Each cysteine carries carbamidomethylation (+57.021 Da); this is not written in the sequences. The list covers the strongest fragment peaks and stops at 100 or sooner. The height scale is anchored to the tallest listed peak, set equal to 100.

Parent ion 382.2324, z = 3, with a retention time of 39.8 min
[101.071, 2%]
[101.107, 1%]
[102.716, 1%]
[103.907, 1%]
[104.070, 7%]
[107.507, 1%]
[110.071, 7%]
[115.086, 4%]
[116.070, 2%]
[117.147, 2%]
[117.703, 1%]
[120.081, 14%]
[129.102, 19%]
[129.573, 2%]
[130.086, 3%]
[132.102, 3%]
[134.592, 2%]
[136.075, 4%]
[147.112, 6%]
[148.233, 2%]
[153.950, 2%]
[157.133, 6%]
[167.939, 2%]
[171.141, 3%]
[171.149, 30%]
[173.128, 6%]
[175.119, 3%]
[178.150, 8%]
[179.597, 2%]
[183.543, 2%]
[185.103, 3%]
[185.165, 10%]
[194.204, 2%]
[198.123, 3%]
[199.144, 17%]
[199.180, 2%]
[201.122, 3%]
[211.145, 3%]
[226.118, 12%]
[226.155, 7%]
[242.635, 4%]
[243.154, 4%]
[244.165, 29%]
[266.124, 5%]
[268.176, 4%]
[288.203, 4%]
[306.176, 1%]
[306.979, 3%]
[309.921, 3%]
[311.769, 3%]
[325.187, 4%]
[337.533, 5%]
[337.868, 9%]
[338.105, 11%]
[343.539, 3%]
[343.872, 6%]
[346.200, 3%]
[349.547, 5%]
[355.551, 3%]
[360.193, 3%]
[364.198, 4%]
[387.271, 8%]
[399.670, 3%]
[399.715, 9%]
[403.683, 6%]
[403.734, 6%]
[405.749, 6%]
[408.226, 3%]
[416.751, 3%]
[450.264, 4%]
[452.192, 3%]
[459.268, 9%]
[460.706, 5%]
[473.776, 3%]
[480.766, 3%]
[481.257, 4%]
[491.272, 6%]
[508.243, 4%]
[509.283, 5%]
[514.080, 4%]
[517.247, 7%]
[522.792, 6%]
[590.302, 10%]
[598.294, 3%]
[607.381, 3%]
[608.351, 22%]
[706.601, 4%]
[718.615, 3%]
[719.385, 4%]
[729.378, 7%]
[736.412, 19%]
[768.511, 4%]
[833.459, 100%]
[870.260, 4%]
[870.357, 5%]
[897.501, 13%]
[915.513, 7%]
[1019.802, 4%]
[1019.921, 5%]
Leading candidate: VVLPQVQHPK - almost certain
Mods: none
Precursor error: -0.9 ppm
Share of listed intensity explained: 47%
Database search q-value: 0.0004
Precursor neutral mass: 1143.675 Da
Peak labels: 101.071 -> Imm-Q, 101.107 -> Imm-K, 110.071 -> Imm-H, 129.102 -> y1-18, 130.086 -> y1-17, 147.112 -> y1, 171.149 -> a2, 199.144 -> b2, 226.155 -> y2-18, 244.165 -> y2, 325.187 -> int PQV, 360.193 -> y6-17^2, 364.198 -> y3-17, 473.776 -> y8^2, 491.272 -> y4-18, 509.283 -> y4, 590.302 -> int PQVQH, 608.351 -> y5, 719.385 -> y6-17, 736.412 -> y6, 833.459 -> y7

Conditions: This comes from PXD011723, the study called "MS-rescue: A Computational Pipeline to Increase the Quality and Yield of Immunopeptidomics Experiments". Biological source: Homo sapiens. Sample conditions: strain: Jurkat; material: cells; health: T-cell acute lymphoblastic leukemia; treatment: lysis with sodium deoxycholate; dose: 0.25% (w/v); extract: HLA class I immunoprecipitation (W6/32); fraction: pooled even fractions. No protease digestion was performed before the peptides were measured. Spectra from Orbitrap Fusion Lumos.